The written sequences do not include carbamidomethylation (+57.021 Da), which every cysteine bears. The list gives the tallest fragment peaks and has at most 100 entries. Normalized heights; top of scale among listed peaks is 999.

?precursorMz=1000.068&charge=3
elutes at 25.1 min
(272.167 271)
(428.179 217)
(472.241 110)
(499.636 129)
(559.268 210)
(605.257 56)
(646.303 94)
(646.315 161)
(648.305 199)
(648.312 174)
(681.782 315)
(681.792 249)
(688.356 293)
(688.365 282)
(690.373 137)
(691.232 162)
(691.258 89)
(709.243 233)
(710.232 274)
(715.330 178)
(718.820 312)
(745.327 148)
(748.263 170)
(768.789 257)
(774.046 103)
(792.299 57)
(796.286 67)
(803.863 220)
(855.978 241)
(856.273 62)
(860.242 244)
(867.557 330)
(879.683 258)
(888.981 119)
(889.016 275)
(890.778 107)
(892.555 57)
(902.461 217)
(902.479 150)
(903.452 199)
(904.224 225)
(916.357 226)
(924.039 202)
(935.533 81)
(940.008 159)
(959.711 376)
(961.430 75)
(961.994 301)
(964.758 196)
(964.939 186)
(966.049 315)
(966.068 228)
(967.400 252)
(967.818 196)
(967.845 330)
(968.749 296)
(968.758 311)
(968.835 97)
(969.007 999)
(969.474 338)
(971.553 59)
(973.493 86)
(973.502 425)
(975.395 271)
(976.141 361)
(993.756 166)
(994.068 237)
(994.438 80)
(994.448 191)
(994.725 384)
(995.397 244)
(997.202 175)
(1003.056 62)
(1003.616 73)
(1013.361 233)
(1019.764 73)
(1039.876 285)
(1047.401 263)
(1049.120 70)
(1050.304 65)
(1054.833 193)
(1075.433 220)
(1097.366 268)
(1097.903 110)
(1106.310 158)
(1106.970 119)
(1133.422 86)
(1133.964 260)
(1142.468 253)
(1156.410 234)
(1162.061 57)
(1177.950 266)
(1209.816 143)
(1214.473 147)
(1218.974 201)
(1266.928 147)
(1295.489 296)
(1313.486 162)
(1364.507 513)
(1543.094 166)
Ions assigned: {"272.167": "y_2 +PR", "688.365": "y_6", "902.461": "y_8 +DV", "973.493": "y_9 +A", "1133.422": "y_21 2+", "472.241": "b_5", "559.268": "b_6 +S", "646.303": "b_7 +S", "994.438": "b_11", "715.330": "b_8-H2O", "967.400": "parent-H3PO4 3+", "994.068": "parent-H2O 3+"}
Candidate: VTSPSSSSSSSSSDSES[+79.9663]DDEADVSEVTPR (prob. 0.40) / VTSPSSSSSSSSSDS[+79.9663]ESDDEADVSEVTPR (prob. 0.15) / VTSPSSSSSSSSS[+79.9663]DSESDDEADVSEVTPR (prob. 0.10) / VTSPSSSSSSSS[+79.9663]SDSESDDEADVSEVTPR (prob. 0.10)
Observed mass: 2997.182 Da

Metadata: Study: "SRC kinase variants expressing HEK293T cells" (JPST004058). In terms of species, the sample is from Homo sapiens. Sample details: strain: HEK293T; material: cell lysate; extract: TiO2 phosphopeptide enrichment; genotype: GFP only (control). Proteins were subjected to digestion with trypsin.